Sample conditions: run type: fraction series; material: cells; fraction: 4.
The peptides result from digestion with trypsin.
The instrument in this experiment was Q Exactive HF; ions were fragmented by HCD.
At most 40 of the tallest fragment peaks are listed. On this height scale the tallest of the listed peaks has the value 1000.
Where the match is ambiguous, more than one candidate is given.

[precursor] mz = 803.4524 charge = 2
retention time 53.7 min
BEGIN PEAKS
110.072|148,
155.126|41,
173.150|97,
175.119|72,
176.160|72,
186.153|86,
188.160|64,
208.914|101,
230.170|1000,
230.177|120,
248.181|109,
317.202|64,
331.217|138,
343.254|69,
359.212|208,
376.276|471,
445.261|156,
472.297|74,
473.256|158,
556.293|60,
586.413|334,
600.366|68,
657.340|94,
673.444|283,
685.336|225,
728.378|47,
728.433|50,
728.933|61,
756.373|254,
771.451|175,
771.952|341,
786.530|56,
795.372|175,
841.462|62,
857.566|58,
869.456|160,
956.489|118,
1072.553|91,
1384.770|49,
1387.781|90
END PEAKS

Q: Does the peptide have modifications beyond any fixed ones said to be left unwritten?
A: Yes. Modification(s): a TMT 6/10/11-plex tag on the N-terminus, oxidation on M3 and a TMT 6/10/11-plex tag on K10.

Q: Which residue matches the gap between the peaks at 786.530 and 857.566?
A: The spacing of 71.036 matches alanine (A), whose residue mass is 71.037.

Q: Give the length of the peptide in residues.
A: The peptide is 10 residues long.

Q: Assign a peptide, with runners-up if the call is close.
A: [TMT6plex]-ENM[Oxidation]EAISPLK[TMT6plex]
Match confidence: 0.99

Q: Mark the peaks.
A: 230.17 tag ion, 331.22 a1, 359.21 b1, 376.28 y1, 445.26 a2, 473.26 b2, 556.29 b3-CH4SO, 586.41 y3, 673.44 y4, 685.34 b4-CH4SO, 756.37 b5-CH4SO, 771.45 precursor-CH4SO++, 786.53 y5, 857.57 y6, 869.46 b6-CH4SO, 956.49 b7-CH4SO